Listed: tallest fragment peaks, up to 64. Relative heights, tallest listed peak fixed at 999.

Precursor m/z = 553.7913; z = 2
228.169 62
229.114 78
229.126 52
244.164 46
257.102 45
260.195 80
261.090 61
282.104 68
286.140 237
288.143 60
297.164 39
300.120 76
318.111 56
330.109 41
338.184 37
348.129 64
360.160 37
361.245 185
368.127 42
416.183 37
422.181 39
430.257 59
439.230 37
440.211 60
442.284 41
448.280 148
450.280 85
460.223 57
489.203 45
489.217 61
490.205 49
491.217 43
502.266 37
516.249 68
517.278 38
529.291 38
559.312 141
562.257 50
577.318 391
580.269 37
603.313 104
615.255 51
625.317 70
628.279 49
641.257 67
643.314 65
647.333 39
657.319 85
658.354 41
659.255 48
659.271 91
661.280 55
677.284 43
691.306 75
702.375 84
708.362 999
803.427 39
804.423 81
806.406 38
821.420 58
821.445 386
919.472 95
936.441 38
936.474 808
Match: GLDIMESTLK
Confidence in the match: 0.99
Modified residues: none | Intensity explained: 57% | Backbone bonds with an ion: 7 of 9 | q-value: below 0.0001 | Source protein: Probable acetylornithine aminotransferase, mitochondrial (arg1, O74548) | Protein positions: 428-437 | Residues whose order the peaks leave open: G1-L2, L9-K10
Marked peaks: y(2) at 260.195, int(ME) at 261.090, b(3) at 286.140, int(DIM) at 360.160, y(3) at 361.245, y(4) at 448.280, y(8)-NH3^2 at 460.223, int(DIME) at 489.203, y(5)-H2O at 559.312, y(5) at 577.318, y(6) at 708.362, y(7)-H2O at 803.427, y(7)-NH3 at 804.423, y(7) at 821.445, y(8) at 936.474

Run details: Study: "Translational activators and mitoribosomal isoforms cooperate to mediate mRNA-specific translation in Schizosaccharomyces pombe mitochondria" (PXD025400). Species: Schizosaccharomyces pombe 927. The study identifies translational activators (Cbp7, Cbp8) and partners controlling Cytb and Cox1 synthesis in fission yeast mitochondria. cMyc-tagged Cbp7, Mrh5 and Ppr4 were immunoprecipitated from mitochondrial extracts, with an untagged wild type as control, and co-purifying proteins were identified by LC-MS/MS. Conditions of this sample: material: mitochondria; extract: anti-cMyc immunoprecipitate. The peptides result from digestion with trypsin. Run on timsTOF Pro.